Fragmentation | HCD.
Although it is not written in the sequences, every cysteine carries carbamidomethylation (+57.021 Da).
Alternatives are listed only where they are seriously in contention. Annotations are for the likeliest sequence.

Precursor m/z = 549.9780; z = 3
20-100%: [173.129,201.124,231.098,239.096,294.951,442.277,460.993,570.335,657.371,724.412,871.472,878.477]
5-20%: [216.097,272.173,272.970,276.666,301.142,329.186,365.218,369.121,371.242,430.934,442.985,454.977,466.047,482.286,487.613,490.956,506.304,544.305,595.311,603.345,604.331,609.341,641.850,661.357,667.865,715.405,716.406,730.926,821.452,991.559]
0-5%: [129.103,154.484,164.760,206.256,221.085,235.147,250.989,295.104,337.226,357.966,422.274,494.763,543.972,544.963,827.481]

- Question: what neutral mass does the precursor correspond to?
  (m/z − 1.00728) × 3 = 1646.912 Da.

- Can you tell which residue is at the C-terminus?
  R, that is, arginine.

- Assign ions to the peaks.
  173.129 a2
201.124 b2
216.097 internal SQ
272.173 y2
329.186 y6(2+)
371.242 y3
442.277 y4
543.972 p-H2O(3+)
544.305 p-NH3(3+)
570.335 y5
595.311 b11-NH3(2+)
603.345 y11(2+)
657.371 y6
667.865 y12(2+)
715.405 y13-H2O(2+)
724.412 y13(2+)
821.452 b7
827.481 y8
878.477 b8
991.559 b9

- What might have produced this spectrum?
  SLIEHLQGLSQAVPR
How sure: high, 99%

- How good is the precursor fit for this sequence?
  Theoretical m/z 549.9774; mass error +1.1 ppm.

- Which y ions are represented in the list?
  y2, y3, y4, y5, y6, y8, y11, y12 and y13.

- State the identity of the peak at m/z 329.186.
  You are looking at y6(2+) at m/z 329.186, which corresponds to the last 6 residues (SQAVPR), charge 2+.